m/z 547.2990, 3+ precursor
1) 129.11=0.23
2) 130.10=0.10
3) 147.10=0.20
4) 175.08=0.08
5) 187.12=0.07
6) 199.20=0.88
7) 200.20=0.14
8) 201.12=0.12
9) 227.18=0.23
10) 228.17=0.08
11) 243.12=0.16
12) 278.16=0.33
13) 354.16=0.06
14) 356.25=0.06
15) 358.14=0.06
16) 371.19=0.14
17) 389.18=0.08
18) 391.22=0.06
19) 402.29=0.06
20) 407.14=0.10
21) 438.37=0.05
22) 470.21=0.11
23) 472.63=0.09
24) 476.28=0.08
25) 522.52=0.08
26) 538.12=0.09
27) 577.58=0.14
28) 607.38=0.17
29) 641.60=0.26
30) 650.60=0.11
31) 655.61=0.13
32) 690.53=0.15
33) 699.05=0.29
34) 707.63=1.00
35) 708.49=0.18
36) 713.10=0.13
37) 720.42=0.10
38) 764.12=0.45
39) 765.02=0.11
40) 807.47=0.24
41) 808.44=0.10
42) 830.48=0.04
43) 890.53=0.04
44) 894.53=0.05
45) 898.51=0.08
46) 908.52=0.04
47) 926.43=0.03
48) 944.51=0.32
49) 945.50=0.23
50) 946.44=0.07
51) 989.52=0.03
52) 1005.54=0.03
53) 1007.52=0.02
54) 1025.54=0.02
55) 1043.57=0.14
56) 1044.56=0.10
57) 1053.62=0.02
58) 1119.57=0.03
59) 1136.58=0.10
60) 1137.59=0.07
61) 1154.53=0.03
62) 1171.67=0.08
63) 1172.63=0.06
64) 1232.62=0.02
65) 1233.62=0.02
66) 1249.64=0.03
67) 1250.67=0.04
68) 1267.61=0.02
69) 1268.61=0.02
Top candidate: LLNQQVHSLTVEMK [secure]
PTMs: none; Chemical formula: C71H122N20O22S; Error: -0.7 ppm; Explained intensity: 62%; Bonds covered: 12 of 13; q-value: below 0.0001; Neutral mass: 1638.875 Da; Stretches of unproven order: T10-V11
Fragment ions: 707.63: y12++, 199.20: a2+, 764.12: y13++, 278.16: y2+, 944.51: y8+, 641.60: y11-H2O++, 807.47: y7+, 227.18: b2+, 129.11: y1-H2O+, 945.50: y8+ iso1, 147.10: y1+, 607.38: y5+, 1043.57: y9+, 650.60: y11++, 407.14: y3+, 808.44: y7+ iso1, 1044.56: y9+ iso1, 720.42: y6+, 389.18: y3-H2O+, 1171.67: y10+, 522.52: y9++, 391.22: y10+++, 1172.63: y10+ iso1, 926.43: y8-H2O+, 1154.53: y10-NH3+, 1025.54: y9-H2O+, 1233.62: b11+

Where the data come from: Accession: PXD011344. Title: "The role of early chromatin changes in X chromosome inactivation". Sample source (organism): Mus musculus. Sample conditions: strain: TX1072 female embryonic stem cell line or derived clone; material: embryonic stem cell nuclear extract; extract: anti-FLAG immunoprecipitation, on-bead digest. The protease here was trypsin. Mass spectrometer Orbitrap Fusion, fragmentation HCD. Fragments were measured at unit resolution, so match them within 0.5 m/z.